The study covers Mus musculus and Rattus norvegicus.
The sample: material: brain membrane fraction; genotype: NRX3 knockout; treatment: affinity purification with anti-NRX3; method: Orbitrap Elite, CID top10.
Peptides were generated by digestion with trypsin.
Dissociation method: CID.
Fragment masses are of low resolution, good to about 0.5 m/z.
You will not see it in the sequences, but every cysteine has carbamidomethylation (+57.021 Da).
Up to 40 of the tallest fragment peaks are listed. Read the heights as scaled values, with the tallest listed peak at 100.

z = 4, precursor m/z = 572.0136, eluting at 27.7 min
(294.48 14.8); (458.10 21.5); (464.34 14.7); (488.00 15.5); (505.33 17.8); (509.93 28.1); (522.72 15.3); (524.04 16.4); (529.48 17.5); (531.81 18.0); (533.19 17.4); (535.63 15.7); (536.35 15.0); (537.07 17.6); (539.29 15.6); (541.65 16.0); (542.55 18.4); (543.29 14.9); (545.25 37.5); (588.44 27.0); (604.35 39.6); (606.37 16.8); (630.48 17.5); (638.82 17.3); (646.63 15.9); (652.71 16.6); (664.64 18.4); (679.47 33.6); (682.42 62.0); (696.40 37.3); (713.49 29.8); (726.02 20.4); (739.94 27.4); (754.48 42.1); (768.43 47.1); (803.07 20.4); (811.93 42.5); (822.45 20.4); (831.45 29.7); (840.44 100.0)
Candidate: FKQTTGSGSSQELDHEQYS[Formyl]K
Confidence in the match: 35%
Competing matches: FKQTTGSGSS[Formyl]QELDHEQYSK 20%; FKQTTGSGS[Formyl]SQELDHEQYSK 20%; FKQTTGS[Formyl]GSSQELDHEQYSK 10%
Positional isomers that this scan does not fully resolve.
Marked peaks (best match):
(294.48 14.8) [?]; (458.10 21.5) [?]; (464.34 14.7) [?]; (488.00 15.5) [?]; (505.33 17.8) [b4]; (509.93 28.1) [?]; (522.72 15.3) [?]; (524.04 16.4) [?]; (529.48 17.5) [?]; (531.81 18.0) [?]; (533.19 17.4) [?]; (535.63 15.7) [?]; (536.35 15.0) [?]; (537.07 17.6) [?]; (539.29 15.6) [?]; (541.65 16.0) [?]; (542.55 18.4) [?]; (543.29 14.9) [?]; (545.25 37.5) [?]; (588.44 27.0) [?]; (604.35 39.6) [?]; (606.37 16.8) [b5]; (630.48 17.5) [?]; (638.82 17.3) [?]; (646.63 15.9) [?]; (652.71 16.6) [y10²⁺]; (664.64 18.4) [?]; (679.47 33.6) [?]; (682.42 62.0) [y5]; (696.40 37.3) [y11²⁺]; (713.49 29.8) [?]; (726.02 20.4) [?]; (739.94 27.4) [y12²⁺]; (754.48 42.1) [?]; (768.43 47.1) [y13²⁺]; (803.07 20.4) [?]; (811.93 42.5) [y14²⁺]; (822.45 20.4) [?]; (831.45 29.7) [?]; (840.44 100.0) [y15²⁺]